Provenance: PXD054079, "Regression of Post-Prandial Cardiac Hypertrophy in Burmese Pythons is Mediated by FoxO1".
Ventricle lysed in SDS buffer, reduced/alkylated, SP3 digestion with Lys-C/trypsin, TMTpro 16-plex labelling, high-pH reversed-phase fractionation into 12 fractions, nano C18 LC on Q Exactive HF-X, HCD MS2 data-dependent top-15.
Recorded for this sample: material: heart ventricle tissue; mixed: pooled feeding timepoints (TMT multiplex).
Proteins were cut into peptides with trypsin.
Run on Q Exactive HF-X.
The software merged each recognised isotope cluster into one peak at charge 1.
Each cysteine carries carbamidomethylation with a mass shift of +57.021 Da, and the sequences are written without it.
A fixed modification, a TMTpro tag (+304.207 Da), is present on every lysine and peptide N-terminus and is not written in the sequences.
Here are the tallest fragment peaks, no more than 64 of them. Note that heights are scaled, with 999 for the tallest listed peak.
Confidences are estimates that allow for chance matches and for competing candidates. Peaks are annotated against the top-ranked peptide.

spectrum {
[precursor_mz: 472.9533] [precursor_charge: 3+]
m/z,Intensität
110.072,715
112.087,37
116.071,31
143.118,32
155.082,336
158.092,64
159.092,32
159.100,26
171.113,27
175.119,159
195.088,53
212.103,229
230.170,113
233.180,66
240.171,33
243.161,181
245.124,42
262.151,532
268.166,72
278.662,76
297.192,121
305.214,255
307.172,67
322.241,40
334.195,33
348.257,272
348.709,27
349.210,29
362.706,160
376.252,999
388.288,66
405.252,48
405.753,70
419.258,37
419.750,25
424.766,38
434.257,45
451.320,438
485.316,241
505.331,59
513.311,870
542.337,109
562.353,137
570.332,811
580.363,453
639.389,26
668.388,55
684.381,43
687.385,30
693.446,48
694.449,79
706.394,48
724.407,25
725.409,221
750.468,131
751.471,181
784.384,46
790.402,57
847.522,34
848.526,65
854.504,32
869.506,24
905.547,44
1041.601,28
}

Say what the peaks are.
[(376.252, "b1"), (513.311, "b2"), (570.332, "b3"), (110.072, "immonium H"), (580.363, "y2"), (451.320, "y1"), (155.082, "GP internal"), (348.257, "a1"), (305.214, "tag ion"), (485.316, "a2"), (212.103, "GPG internal"), (362.706, "b5++"), (562.353, "y2-H2O"), (750.468, "y4"), (542.337, "a3"), (268.166, "PGL internal"), (195.088, "HG internal"), (706.394, "b5-H2O"), (693.446, "y3"), (847.522, "y5"), (334.195, "b4++"), (143.118, "GL-CO internal"), (1041.601, "y7"), (171.113, "GL internal"), (724.407, "b5")]

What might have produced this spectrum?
{"AHGPGLEK": "almost certain"}

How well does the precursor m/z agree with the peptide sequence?
theoretical_mz=472.9533; error=-0.1 ppm.